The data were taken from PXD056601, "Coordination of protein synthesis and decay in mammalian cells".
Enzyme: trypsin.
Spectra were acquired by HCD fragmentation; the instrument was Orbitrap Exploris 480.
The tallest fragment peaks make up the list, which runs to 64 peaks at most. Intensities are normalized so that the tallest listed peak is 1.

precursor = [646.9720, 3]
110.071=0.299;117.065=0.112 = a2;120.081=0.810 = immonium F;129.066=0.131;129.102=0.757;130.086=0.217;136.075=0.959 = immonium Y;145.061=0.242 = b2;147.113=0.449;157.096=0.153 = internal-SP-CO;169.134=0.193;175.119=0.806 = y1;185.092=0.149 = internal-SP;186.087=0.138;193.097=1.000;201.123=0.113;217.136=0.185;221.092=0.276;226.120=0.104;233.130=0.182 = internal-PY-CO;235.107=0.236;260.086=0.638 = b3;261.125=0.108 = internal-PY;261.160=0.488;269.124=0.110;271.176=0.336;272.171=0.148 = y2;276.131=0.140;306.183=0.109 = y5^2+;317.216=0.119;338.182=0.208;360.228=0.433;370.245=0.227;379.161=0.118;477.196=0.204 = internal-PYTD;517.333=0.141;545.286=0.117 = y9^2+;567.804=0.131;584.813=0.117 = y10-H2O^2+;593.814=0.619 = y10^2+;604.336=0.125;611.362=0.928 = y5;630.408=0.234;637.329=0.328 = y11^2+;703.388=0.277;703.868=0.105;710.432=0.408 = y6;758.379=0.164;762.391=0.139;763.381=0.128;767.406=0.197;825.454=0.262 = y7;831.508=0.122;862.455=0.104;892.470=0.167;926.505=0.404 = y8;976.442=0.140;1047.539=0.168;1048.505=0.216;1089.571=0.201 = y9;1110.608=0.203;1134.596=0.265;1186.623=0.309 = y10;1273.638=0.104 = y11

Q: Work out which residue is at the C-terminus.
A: Arginine, symbol R.

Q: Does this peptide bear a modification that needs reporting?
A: No, none to report.

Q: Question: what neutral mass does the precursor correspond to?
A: 1937.894 Da, calculated as (m/z − 1.00728) × 3.

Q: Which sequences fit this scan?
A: SGDFQMSPYTDVPKNPR
ID confidence: very strong, 99%